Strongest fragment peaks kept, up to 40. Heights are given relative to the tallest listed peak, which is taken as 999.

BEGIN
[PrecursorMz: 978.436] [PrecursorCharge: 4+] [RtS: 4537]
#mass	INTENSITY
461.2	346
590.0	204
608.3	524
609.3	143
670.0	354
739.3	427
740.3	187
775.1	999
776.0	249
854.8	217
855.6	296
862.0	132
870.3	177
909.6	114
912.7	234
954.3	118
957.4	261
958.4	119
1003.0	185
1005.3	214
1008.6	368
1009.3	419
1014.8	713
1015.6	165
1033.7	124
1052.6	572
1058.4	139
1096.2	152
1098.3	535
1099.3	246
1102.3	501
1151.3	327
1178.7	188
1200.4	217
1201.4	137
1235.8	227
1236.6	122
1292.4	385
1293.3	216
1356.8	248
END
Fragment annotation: 461.2 is y4; 608.3 is y5; 739.3 is y6; 870.3 is y7; 957.4 is y8; 1200.4 is y10; 1102.3 is y19^2; 1178.7 is b8; 590.0 is b8^2; 670.0 is b9^2; 775.1 is b11^2; 912.7 is b13^2; 1005.3 is b15^2; 1033.7 is b16^2; 1098.3 is b17^2; 1235.8 is b19^2; 1292.4 is b20^2; 609.3 is y5+i; 740.3 is y6+i; 958.4 is y8+i; 1201.4 is y10+i
Ranking:
* (tmtpro)-LLANHPLDC(cam)PIC(cam)DQGGEC(cam)DLQDQSMMFGNDR (99%)
Mods: a TMTpro tag on the N-terminus, carbamidomethylation on C9, carbamidomethylation on C12 and carbamidomethylation on C18; Intensity explained: 57%; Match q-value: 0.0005; Protein match: NADH-ubiquinone oxidoreductase 75 kDa subunit, mitochondrial (NDUFS1, P28331); Position in protein: 120-150; Taxon: Homo sapiens; Measured neutral mass: 3909.715 Da; Cleavage: one end was not made by the enzyme; Order taken from the database: L1-D8, P10-I11, Q14-G15, C18-D19, D22-Q23, G28-R31

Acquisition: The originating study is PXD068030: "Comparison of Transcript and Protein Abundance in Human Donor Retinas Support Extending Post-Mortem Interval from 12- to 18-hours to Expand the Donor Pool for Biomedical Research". The material is from Homo sapiens. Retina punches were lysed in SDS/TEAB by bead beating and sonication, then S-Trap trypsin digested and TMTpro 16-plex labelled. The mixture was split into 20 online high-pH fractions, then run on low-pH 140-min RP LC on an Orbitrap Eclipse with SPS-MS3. Proteolytic enzyme: trypsin. Fragmentation: CID; instrument: Orbitrap Eclipse. Expect fragment mass errors of up to 0.5 m/z.